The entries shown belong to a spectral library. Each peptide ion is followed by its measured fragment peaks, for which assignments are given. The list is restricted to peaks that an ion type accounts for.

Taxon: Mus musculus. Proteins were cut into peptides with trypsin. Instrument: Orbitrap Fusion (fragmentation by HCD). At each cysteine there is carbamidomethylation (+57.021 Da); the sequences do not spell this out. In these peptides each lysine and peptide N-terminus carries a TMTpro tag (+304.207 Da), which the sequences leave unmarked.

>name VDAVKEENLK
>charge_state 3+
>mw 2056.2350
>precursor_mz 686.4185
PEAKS
'305.216','0.30' <intact tag>
'404.287','0.17' <b1>
'451.322','1.00' <y1>
'519.312','0.26' <b2>
'564.406','0.17' <y2>
'590.350','0.12' <b3>
'689.421','0.18' <b4>
'747.428','0.15' <b8++>
$$$$
Conf.: 99%

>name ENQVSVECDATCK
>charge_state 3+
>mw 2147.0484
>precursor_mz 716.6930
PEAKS
'159.113','0.13' <int VS-CO>
'187.107','0.15' <int VS>
'276.066','0.19' <int CD>
'305.215','0.29' <intact tag>
'434.257','0.16' <b1>
'451.322','0.79' <y1>
'611.354','0.64' <y2>
'676.360','1.00' <b3>
'712.401','0.53' <y3>
'775.431','0.37' <b4>
'783.434','0.33' <y4>
'844.452','0.55' <b5-H2O>
'862.463','0.33' <b5>
'898.472','0.20' <y5>
'961.528','0.33' <b6>
'1058.488','0.21' <y6>
'1090.573','0.33' <b7>
$$$$
Conf.: 99%

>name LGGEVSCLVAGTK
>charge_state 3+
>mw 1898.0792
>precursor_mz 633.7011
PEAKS
'296.194','0.09' <y3-H2O++>
'305.216','0.09' <intact tag>
'418.300','0.12' <b1>
'451.322','0.36' <y1>
'532.344','0.06' <b3>
'552.370','0.15' <y2>
'591.380','0.12' <y3-H2O>
'609.391','0.53' <y3>
'661.386','1.00' <b4>
'662.414','0.10' <y4-H2O>
'680.429','0.52' <y4>
'760.455','0.34' <b5>
'779.497','0.13' <y5>
'829.477','0.30' <b6-H2O>
'847.486','0.16' <b6>
'979.523','0.08' <a7>
'989.509','0.10' <b7-H2O>
'1007.518','0.39' <b7>
'1120.603','0.16' <b8>
$$$$
Conf.: 99%